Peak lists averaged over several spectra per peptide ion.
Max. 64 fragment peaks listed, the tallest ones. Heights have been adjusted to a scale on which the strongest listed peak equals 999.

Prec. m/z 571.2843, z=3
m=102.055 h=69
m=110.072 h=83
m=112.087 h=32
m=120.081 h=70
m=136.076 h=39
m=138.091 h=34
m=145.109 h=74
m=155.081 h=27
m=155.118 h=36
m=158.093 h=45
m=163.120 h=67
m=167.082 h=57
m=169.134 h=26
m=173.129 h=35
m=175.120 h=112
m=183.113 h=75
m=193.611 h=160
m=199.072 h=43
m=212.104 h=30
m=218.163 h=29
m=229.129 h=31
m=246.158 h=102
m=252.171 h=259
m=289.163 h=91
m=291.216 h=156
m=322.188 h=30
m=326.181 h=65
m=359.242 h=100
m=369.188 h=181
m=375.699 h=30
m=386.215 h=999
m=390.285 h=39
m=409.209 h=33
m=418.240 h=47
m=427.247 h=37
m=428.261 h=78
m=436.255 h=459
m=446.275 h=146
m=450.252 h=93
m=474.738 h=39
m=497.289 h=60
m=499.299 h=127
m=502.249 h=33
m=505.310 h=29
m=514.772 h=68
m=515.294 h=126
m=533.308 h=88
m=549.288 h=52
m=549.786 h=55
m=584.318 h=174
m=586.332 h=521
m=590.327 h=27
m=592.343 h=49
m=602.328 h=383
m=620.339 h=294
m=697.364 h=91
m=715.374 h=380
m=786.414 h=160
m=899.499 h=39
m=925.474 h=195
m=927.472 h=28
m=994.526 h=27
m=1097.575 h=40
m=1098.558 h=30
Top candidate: [iTRAQ4plex]-TISSSPS[Phospho]IESLPGGR
P(correct): 80%
Close rivals: [iTRAQ4plex]-TISSS[Phospho]PSIESLPGGR - 15%
Protein: TBC1 domain family member 5 (Tbc1d5, Q80XQ2); Location: 559-573
Annotation (top candidate):
E immonium: 102.055
R-NH3 immonium: 112.087
intact tag: 145.109
int PG: 155.081
y1-NH3+: 158.093
y1+: 175.120
y4++: 193.611
int PGG: 212.104
a1+: 218.163
b1+: 246.158
y3+: 289.163
b2+: 359.242
y4-NH3+: 369.188
y4+: 386.215
b3-H2O+: 428.261
b3+: 446.275
y5+: 499.299
a4+: 505.310
b4-H2O+: 515.294
b4+: 533.308
y6+: 586.332
a5+: 592.343
b5-H2O+: 602.328
b5+: 620.339
y7-H2O+: 697.364
y7+: 715.374
b7-H3PO4+: 786.414
b8-H3PO4+: 899.499
y10-H3PO4+: 994.526

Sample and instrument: This one is from Mus musculus. Acquired with HCD fragmentation.